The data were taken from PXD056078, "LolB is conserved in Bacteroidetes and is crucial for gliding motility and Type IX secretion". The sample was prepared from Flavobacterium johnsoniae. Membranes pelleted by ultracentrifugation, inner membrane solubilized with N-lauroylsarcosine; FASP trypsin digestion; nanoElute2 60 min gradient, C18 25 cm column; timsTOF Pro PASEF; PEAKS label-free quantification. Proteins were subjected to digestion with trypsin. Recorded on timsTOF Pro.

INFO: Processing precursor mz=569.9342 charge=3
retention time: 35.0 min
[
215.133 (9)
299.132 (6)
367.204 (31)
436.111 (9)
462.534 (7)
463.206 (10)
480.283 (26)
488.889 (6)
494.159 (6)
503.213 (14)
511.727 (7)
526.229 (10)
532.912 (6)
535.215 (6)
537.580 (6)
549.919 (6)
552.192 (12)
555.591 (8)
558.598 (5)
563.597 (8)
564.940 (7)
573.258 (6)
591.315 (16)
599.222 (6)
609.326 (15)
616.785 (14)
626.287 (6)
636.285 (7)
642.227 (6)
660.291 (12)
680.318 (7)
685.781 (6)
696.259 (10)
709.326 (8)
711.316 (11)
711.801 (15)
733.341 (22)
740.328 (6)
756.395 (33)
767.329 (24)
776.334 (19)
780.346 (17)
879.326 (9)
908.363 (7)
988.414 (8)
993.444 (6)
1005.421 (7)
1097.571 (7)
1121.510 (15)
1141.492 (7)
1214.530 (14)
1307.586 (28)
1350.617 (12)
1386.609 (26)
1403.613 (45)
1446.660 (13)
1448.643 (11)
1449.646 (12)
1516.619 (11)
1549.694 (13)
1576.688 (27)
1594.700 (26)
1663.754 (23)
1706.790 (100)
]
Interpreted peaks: y6 = 756.395, y13-H2O = 1576.688, y4 = 480.283, y13 = 1594.700, y5-H2O = 591.315, y5 = 609.326, y10-H2O^2 = 616.785, y12-NH3+i = 1449.646, y12-NH3 = 1448.643, y9 = 1097.571
What it could be: {"LENTEVNQFELGYK with an aluminium ion in place of three protons (+23.958 Da) (unlocalised)": "strong, 90%"}
Observed mass: 1706.781 Da